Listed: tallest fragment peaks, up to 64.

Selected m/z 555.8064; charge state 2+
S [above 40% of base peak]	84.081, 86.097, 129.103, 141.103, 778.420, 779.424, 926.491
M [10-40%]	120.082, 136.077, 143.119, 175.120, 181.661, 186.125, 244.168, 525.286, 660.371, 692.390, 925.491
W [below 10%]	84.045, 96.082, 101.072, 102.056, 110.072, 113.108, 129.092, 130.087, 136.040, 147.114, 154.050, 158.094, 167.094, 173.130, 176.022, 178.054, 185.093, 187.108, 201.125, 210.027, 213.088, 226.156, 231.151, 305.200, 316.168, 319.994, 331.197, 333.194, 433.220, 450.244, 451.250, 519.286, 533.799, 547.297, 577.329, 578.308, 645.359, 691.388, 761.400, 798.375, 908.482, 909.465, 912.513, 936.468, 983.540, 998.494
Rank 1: K(cam)FSLQFQR
Probability correct: 70%
Alternative assignments: (cam)-KFSLQFQR - 20%
Taxon: Mus musculus
Assigned peaks under the best match: {"84.045": "imm(Q-NH3)", "86.097": "imm(L/I)", "101.072": "imm(Q)", "120.082": "imm(F)", "158.094": "y1-NH3+", "175.120": "y1+", "305.200": "a2+", "316.168": "b2-NH3+", "333.194": "b2+", "433.220": "y3-NH3+", "450.244": "y3+", "547.297": "precursor-NH3++", "578.308": "y4+", "691.388": "y5+", "761.400": "y6-NH3+", "778.420": "y6+", "925.491": "y7+"}

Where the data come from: The sample material stems from Mus musculus. Sample details: material: keratinocytes; genotype: Cre-inducible TurboID-MAP3K1 transgenic. Proteolysis: trypsin. Acquisition details: instrument Orbitrap Eclipse, fragmentation HCD.